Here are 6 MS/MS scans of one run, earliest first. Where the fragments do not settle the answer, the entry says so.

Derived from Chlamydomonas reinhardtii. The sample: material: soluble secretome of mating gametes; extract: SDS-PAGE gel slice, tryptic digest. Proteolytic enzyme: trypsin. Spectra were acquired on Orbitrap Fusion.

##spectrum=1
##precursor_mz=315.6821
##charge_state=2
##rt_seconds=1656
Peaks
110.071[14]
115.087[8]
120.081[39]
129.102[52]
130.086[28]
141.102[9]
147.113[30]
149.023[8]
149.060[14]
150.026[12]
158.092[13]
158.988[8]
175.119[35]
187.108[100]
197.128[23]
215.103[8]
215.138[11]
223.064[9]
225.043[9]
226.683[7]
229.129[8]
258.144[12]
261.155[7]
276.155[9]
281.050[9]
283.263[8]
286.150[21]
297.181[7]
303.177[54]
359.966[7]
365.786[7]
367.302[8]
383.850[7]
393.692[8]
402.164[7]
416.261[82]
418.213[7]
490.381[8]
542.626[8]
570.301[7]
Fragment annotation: no ion series assigned
Top hit: unassigned

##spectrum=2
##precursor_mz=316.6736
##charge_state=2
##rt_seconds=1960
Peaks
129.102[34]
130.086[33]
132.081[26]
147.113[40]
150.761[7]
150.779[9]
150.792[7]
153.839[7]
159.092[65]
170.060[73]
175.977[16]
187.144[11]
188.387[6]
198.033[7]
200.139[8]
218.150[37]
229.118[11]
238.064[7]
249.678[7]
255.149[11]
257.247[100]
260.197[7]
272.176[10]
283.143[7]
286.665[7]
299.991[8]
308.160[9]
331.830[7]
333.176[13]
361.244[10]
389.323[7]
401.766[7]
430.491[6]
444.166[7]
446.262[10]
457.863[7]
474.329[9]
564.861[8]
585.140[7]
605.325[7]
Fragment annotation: no ion series assigned
Top hit: unassigned

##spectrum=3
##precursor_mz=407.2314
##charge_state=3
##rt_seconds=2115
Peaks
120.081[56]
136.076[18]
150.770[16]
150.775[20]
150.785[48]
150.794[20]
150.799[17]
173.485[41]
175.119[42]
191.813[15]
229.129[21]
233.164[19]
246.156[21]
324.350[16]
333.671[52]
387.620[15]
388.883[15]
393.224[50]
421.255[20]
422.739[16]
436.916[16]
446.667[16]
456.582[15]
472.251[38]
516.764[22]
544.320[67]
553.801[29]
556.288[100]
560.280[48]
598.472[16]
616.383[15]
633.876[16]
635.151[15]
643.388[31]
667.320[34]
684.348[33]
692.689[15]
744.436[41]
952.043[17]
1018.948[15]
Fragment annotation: no ion series assigned
Top hit: no reliable match

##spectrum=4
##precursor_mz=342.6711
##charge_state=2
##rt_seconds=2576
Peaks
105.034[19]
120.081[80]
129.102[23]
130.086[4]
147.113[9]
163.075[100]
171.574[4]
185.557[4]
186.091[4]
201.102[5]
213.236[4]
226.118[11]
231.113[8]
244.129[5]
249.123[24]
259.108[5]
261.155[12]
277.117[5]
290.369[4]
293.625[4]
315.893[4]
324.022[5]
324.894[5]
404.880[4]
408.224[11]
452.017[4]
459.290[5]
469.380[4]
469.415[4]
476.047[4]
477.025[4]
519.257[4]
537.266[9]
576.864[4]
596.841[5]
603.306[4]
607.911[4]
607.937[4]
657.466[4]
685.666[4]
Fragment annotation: no ion series assigned
Top hit: unassigned

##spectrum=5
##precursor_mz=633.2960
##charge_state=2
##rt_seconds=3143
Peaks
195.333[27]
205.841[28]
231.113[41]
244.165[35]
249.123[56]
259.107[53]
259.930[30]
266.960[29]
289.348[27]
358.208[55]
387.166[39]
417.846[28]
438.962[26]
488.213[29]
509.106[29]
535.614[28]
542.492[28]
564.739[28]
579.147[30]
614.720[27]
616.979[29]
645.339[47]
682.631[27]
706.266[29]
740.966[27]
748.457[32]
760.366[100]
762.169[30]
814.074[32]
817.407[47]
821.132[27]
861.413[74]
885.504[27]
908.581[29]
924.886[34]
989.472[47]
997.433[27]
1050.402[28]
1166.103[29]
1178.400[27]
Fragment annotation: no ion series assigned
Top hit: unassigned

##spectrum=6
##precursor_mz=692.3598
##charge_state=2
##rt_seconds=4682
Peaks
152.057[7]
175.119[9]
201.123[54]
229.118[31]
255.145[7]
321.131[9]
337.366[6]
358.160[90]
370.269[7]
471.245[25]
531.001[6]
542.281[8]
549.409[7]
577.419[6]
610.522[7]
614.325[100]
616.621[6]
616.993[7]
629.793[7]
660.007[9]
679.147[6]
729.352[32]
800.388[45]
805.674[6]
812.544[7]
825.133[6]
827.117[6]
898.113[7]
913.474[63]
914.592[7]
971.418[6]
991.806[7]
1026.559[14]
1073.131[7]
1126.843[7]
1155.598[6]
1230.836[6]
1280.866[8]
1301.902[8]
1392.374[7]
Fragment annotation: no ion series assigned
Top hit: unidentified